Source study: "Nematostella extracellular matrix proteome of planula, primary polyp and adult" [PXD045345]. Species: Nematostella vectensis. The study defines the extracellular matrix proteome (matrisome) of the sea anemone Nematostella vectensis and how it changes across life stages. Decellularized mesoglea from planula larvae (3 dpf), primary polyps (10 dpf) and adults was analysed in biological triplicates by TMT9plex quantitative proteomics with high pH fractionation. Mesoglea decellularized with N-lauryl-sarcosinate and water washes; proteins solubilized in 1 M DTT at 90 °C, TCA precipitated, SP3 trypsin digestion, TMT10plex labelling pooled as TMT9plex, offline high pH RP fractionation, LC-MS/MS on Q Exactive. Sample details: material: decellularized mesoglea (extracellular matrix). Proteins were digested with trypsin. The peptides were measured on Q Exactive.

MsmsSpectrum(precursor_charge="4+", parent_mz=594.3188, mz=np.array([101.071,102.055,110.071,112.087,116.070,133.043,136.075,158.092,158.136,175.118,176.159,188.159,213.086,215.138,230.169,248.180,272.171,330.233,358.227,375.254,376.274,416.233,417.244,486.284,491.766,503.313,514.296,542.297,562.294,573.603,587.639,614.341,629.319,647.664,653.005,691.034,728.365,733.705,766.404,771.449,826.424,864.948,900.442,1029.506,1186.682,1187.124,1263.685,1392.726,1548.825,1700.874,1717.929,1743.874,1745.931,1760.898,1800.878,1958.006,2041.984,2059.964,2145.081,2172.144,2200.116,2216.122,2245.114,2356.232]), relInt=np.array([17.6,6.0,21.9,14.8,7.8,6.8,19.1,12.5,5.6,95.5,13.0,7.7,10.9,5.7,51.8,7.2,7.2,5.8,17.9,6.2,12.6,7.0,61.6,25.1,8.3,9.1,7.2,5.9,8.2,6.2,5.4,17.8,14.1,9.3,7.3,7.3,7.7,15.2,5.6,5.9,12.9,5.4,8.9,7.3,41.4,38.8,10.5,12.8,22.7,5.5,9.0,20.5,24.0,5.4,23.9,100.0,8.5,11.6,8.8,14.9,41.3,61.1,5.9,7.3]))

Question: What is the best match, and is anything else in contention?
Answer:
1. [+229.1629]-QQQPDREYNK[+229.1629]PDLER (prob. 99%)

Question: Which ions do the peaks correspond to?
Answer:
  175.118 y1 +R
  417.244 y3 +LE
  629.319 y5 +PD
  1263.685 y8 +YNK[+229.1629]
  1392.726 y9 +E
  1548.825 y10 +R
  1760.898 y12 +PD
  587.639 y12 3+
  358.227 b1 +[+229.1629]-Q
  486.284 b2 +Q
  614.341 b3 +Q
  826.424 b5 +PD
  491.766 b6 2+ +R
  1745.931 b10
  1958.006 b12 +PD
  691.034 b13 3+ +L
  2200.116 b14 +E
  158.092 y1-NH3
  542.297 y7-NH3 2+
  766.404 y10-NH3 2+
  1743.874 y12-NH3
  864.948 b10-NH3 2+
  330.233 a1
  1717.929 a10
  2172.144 a14
  213.086 internal PD
  101.071 imm Q
  102.055 imm E
  112.087 imm R-NH3
  136.075 imm Y
  230.169 whole tag

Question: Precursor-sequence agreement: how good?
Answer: Expected m/z 594.3183; deviation +0.8 ppm.